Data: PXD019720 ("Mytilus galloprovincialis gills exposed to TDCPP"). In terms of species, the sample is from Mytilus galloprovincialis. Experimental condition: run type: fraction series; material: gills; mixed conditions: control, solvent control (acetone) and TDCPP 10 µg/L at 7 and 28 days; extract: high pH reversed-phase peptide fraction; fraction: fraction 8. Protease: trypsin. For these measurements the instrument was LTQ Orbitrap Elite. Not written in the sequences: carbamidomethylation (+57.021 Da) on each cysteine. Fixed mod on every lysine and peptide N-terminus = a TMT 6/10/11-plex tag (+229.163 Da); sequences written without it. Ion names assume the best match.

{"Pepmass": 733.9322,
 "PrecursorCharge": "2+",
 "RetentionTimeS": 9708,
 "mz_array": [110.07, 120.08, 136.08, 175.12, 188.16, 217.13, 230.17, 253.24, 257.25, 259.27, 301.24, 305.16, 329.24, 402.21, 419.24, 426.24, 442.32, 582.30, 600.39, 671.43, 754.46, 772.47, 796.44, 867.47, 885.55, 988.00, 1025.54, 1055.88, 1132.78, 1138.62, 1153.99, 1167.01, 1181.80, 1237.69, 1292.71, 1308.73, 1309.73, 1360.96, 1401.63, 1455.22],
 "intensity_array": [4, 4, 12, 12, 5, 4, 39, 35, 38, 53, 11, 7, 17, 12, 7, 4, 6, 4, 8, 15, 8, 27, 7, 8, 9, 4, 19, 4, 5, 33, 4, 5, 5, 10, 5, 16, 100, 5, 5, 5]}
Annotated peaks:
ion	m/z
imm F	120.08
imm Y	136.08
y1	175.12
intact tag	230.17
a1	301.24
y2-NH3	305.16
b1	329.24
y3-NH3	402.21
y3	419.24
b2	442.32
y4	582.30
b4	600.39
b5	671.43
b6-H2O	754.46
b6	772.47
y6	796.44
y7	867.47
b7	885.55
y9	1025.54
y10	1138.62
Ranking:
1. VISAATLYPFR [0.99]
Mods: only the fixed ones | Elemental formula: C67[13C]4H112N15[15N]O17 | Error: +0.2 ppm | Matched intensity: 45% | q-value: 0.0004 | Measured neutral mass: 1465.850 Da | Order not fixed by the main ion series: S3-A4, P9-F10